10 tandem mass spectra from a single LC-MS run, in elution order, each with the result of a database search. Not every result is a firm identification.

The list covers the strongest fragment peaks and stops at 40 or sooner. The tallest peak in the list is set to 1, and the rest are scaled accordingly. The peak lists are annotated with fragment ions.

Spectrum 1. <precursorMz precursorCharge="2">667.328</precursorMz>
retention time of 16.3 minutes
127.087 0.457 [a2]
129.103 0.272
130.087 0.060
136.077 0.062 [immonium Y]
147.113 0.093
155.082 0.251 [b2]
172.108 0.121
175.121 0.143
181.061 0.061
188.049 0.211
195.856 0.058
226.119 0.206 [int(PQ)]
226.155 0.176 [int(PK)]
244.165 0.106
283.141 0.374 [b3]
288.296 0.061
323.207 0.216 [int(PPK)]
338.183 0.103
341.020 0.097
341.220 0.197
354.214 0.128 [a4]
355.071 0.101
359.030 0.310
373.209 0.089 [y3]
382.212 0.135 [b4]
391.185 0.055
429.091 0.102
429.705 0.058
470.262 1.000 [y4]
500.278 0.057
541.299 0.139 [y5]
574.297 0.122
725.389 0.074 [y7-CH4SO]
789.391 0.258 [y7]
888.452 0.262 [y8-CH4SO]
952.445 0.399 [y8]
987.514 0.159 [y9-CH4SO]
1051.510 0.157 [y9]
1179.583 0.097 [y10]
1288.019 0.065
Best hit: GPQVYTM(ox)APPKE (confidence 99%)
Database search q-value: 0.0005

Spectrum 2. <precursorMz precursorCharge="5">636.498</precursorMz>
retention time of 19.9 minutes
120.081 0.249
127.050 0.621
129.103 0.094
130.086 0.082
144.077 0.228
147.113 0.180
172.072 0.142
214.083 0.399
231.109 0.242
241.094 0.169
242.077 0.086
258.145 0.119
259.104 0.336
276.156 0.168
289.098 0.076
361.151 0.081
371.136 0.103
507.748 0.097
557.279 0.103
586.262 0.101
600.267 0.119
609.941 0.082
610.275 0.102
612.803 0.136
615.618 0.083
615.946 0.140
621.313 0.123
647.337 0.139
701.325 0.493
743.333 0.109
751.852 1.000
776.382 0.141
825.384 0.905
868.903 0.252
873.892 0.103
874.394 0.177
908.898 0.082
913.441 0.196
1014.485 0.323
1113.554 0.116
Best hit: none found

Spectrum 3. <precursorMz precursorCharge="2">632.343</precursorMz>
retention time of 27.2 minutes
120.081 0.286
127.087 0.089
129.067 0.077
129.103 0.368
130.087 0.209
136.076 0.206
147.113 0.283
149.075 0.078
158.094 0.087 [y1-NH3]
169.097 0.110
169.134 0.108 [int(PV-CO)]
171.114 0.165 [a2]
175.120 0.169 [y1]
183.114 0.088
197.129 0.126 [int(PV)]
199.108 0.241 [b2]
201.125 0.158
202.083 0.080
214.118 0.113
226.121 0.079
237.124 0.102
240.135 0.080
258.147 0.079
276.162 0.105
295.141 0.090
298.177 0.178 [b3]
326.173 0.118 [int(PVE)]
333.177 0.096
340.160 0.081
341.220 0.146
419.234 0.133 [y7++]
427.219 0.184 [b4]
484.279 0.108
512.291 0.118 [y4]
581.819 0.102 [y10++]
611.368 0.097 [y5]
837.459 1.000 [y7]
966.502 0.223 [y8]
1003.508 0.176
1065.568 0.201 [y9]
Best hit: TPVEPEVAIH(ox)R (confidence 70%)

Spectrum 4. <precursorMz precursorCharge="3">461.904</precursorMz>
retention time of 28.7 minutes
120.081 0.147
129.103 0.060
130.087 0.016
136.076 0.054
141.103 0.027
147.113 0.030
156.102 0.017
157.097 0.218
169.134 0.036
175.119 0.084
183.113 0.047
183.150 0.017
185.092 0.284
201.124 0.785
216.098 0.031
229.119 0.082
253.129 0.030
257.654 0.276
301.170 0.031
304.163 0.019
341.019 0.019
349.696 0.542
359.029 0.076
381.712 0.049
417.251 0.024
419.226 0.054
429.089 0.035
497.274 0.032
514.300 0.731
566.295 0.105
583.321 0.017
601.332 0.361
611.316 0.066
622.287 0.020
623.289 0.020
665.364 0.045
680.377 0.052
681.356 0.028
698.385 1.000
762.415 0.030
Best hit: no reliable match

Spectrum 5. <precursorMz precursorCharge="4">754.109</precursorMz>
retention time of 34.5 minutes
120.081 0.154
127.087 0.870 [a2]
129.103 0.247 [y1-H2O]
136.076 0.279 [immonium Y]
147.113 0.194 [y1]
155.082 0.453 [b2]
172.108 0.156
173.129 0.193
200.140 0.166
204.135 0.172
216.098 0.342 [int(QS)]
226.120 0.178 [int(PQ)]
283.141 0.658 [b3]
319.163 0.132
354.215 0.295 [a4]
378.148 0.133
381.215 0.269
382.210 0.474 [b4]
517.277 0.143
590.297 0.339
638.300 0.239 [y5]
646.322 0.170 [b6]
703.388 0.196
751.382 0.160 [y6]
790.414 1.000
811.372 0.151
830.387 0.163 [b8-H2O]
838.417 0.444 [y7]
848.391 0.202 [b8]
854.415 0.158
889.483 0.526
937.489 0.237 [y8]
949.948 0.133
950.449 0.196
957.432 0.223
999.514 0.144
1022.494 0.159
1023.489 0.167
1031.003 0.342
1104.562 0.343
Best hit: GPQVYTMAPPK(cam)EEM(ox)TQSQVSITC(cam)MVK (confidence 15%) / GPQVYTMAPPKE(cam)EM(ox)TQSQVSITC(cam)MVK (confidence 10%) / GPQVYTMAPPKEE(cam)M(ox)TQSQVSITC(cam)MVK (confidence 10%)
The site of the modification is ambiguous.

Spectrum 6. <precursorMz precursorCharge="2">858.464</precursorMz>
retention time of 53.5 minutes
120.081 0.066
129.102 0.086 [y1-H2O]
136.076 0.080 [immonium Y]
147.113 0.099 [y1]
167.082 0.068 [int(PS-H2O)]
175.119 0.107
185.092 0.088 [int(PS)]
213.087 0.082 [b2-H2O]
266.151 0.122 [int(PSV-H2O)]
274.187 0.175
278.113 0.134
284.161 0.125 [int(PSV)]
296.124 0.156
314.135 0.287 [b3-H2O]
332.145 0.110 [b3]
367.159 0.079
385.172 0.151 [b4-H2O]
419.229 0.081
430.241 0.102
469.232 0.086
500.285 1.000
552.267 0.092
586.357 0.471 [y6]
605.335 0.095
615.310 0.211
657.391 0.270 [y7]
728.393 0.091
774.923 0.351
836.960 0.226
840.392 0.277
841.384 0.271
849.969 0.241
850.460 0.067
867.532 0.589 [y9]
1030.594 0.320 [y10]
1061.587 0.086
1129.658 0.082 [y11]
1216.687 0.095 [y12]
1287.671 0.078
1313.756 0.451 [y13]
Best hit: ETTAPSVYPLAPGTALK (confidence 99%)
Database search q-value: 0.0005

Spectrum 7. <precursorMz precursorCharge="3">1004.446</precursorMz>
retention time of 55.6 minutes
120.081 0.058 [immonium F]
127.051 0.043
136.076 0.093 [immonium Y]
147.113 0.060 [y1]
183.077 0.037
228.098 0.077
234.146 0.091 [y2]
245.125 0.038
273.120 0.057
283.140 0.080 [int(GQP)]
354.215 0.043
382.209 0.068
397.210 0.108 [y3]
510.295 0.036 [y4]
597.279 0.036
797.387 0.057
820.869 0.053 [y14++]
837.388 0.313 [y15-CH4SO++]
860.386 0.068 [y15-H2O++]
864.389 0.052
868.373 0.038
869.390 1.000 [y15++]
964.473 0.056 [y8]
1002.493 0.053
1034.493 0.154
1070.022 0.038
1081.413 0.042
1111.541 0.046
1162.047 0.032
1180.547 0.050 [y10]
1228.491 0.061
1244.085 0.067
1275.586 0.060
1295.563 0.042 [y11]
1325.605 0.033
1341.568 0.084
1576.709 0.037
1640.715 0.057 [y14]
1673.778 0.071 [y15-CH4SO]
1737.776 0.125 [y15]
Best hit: NGQPQENYKNTPPTM(ox)DTDGSYFLYSK (confidence 80%) / NGQPQENYKNTPP(ox)TMDTDGSYFLYSK (confidence 5%)
The site of the modification is ambiguous.

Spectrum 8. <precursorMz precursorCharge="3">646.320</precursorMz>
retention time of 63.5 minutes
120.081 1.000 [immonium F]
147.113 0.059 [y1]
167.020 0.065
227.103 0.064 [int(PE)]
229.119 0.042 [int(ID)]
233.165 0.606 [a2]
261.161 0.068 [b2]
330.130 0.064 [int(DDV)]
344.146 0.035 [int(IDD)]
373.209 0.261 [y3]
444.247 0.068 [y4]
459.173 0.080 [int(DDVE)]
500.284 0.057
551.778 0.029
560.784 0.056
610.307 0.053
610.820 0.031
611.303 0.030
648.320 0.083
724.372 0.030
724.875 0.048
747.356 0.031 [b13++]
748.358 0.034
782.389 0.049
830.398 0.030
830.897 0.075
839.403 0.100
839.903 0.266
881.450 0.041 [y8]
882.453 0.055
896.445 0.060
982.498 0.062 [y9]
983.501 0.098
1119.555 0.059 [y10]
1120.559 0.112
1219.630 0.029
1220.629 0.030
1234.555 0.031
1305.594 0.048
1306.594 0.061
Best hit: FIDDVEVHTAQTHAPEK (confidence 90%)
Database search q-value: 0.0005

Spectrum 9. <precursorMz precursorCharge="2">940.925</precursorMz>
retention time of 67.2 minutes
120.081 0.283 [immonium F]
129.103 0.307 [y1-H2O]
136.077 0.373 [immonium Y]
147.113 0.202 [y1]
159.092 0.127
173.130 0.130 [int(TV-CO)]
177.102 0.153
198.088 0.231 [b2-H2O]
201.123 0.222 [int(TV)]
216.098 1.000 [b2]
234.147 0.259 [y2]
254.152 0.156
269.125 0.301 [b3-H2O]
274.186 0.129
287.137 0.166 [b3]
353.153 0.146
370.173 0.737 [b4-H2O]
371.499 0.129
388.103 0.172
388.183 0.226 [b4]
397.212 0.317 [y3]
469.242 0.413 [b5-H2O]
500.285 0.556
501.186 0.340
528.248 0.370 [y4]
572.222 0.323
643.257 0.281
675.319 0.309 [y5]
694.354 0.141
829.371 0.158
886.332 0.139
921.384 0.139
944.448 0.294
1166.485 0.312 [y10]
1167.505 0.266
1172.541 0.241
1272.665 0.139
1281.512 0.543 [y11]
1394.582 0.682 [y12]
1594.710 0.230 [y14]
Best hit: NTATVLDSDGS(-h2o)YFMYSK (confidence 35%) / NTATVLDS(-h2o)DGSYFMYSK (confidence 35%) / NTATVLDSD(-h2o)GSYFMYSK (confidence 20%)
The site of the modification is ambiguous.

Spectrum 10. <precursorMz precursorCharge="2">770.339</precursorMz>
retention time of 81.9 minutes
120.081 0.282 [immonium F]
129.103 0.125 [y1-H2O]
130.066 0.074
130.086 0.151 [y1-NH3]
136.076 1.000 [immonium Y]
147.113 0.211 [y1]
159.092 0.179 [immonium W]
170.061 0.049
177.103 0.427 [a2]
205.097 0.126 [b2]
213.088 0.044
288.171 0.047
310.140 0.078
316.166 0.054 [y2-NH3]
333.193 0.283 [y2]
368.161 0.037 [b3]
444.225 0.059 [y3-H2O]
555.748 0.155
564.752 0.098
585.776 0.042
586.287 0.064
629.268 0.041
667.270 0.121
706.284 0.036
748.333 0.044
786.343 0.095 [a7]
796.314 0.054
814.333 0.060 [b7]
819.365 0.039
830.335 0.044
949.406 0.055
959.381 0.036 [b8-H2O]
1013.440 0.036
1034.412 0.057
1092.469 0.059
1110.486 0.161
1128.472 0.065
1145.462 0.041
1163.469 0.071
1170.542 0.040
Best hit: GFYPPDIYTEWK with an aluminium ion in place of three protons (+23.958 Da) (unlocalised) (confidence 40%)

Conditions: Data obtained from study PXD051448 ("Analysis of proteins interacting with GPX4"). The sample analysed here came from Homo sapiens. Cells lysed in NP40 buffer with protease/phosphatase inhibitors; 250 µg lysate incubated with anti-Flag magnetic beads, washed, bound proteins resolved by SDS-PAGE; LC-MS/MS on LTQ Orbitrap. Conditions of this sample: strain: A375; material: cell lysate; genotype: empty vector; extract: anti-Flag immunoprecipitation. Peptides were produced with trypsin as the protease. Instrument = LTQ Orbitrap; fragmentation = HCD.